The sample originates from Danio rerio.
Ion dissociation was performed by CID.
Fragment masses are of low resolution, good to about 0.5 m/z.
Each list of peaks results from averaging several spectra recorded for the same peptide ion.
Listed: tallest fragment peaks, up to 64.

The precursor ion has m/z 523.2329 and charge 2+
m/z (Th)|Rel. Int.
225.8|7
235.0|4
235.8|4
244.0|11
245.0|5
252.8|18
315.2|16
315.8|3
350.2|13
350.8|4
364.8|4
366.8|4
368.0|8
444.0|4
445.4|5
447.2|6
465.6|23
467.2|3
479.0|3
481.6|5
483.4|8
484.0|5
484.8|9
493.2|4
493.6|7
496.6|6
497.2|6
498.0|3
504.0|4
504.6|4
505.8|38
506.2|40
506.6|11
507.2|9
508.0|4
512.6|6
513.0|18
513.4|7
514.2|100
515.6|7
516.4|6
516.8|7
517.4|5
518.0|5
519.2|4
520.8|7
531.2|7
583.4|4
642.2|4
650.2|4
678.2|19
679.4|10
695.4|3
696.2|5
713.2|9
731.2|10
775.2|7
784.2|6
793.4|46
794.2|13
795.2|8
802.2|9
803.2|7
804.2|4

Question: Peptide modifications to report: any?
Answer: No reportable modification.

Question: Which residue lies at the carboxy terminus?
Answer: Residue: lysine (K).

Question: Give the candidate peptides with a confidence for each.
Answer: DHDFSEAPK
ID confidence: firm

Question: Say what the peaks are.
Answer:
* 514.2 = precursor-H2O^2
* 793.4 = y7
* 465.6 = y8^2
* 678.2 = y6
* 252.8 = b2
* 315.2 = y3
* 350.2 = b3-H2O
* 244.0 = y2
* 731.2 = b6
* 802.2 = b7
* 713.2 = b6-H2O
* 368.0 = b3
* 775.2 = y7-H2O
* 531.2 = y5
* 784.2 = b7-H2O
* 235.0 = b2-H2O

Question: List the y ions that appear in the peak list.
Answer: y2, y3, y5, y6, y7 and y8.

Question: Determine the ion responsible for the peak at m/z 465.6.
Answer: m/z 465.6 is assigned as y8^2, that is, the last 8 residues (HDFSEAPK), charge 2+.

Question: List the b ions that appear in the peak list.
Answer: b2, b3, b6 and b7.